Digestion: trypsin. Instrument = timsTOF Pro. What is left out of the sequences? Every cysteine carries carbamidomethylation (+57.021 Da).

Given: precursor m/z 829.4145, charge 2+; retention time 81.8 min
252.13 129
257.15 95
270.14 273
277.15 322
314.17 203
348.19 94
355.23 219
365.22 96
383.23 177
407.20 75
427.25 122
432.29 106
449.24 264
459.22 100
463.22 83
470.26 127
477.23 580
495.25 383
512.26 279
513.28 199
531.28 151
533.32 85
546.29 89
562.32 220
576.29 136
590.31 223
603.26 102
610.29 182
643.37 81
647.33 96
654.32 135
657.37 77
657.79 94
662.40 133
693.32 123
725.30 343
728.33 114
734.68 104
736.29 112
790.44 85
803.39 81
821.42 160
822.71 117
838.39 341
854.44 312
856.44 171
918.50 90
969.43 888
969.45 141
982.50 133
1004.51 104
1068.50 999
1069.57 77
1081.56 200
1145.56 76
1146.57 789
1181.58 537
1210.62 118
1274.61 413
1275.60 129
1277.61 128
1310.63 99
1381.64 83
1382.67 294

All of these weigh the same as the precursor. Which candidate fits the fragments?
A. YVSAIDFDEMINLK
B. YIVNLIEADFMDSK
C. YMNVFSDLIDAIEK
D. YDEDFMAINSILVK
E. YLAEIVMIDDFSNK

Choice E (YLAEIVMIDDFSNK). In terms of matched b and y ions, the counts are 0 for A, 2 for B, 1 for C, 0 for D and 13 for E.

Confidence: 99%
What each peak is:
ion	m/z
b2	277.15
int. LAE	314.17
b3	348.19
a4	449.24
b4-H2O	459.22
b4	477.23
y4	495.25
a5	562.32
b5	590.31
y5	610.29
y6	725.30
y7	838.39
y8	969.43
y9	1068.50
b10-H2O	1145.56
y10	1181.58
b11	1310.63
y12	1381.64